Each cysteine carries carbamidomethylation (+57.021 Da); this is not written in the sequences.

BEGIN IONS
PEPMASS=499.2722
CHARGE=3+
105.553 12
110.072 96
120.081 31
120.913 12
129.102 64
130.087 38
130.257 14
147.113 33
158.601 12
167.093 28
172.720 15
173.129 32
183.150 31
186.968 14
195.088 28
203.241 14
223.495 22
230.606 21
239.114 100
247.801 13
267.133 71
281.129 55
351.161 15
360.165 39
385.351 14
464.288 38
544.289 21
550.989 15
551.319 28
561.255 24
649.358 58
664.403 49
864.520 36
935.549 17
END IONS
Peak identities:
b2	239.11
imm H	110.07
y1-H2O	129.10
b5²⁺	281.13
y6	664.40
b7²⁺	360.17
y1-NH3	130.09
y4	464.29
y8	864.52
y1	147.11
imm F	120.08
y5	551.32
internal HG-CO	167.09
internal HG	195.09
b5	561.26
y9	935.55
b7-H2O²⁺	351.16
Peptide call: THGQHASIISFGLK
Probability correct: 99%
Elemental formula: C67H106N20O19
Theoretical neutral mass: 1494.7943 Da
Error: +0.3 ppm
Intensity explained: 65%
Organism: Nitrososphaera viennensis

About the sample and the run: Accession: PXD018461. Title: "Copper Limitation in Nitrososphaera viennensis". Derived from Nitrososphaera viennensis EN76. The sample: strain: EN76; material: cells; treatment: copper limitation (TETA chelator); time: 13 days; extract: TRIzol protein extract. The protease here was trypsin. Spectrometer: Q Exactive Plus. Peaks come from MaxQuant's processed lists, in which most multiply charged fragments are given as 1+.